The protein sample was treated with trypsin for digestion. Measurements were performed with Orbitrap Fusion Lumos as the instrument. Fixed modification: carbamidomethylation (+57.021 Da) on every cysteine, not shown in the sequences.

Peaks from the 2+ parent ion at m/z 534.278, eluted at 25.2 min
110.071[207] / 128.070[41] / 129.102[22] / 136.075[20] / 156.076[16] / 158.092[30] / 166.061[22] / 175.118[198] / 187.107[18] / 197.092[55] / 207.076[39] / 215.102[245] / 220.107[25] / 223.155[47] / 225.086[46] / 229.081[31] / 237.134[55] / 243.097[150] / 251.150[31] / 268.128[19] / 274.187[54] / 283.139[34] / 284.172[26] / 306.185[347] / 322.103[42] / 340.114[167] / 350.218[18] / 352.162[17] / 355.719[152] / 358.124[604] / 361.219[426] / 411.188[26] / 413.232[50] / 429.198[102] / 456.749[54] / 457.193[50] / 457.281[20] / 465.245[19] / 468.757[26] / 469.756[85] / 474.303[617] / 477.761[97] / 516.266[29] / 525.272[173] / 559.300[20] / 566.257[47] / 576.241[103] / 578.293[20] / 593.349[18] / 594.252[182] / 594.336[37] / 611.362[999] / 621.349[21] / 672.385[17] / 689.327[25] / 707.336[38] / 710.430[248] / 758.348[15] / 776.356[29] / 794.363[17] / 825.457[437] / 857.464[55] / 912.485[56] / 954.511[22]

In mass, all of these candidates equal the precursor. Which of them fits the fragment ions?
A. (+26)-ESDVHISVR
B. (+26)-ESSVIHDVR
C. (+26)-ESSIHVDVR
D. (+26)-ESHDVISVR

It's A: (+26)-ESDVHISVR. Totals of matched b and y ions: 18 for A, 9 for B, 8 for C and 12 for D.

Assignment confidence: 90%
Labelled peaks:
175.12: y1
274.19: y2
361.22: y3
474.30: y4
611.36: y5
306.19: y5 2+
710.43: y6
355.72: y6 2+
825.46: y7
413.23: y7 2+
912.49: y8
456.75: y8 2+
243.10: b2
358.12: b3
457.19: b4
594.25: b5
707.34: b6
794.36: b7
158.09: y1-NH3
457.28: y4-NH3
593.35: y5-H2O
594.34: y5-NH3
225.09: b2-H2O
340.11: b3-H2O
576.24: b5-H2O
689.33: b6-H2O
776.36: b7-H2O
128.07: a1
215.10: a2
429.20: a4
566.26: a5
525.27: parent-H2O 2+
187.11: int SV
223.16: int HI-CO
237.13: int VH
251.15: int HI
350.22: int VHI
352.16: int DVH
465.25: int DVHI
110.07: imm H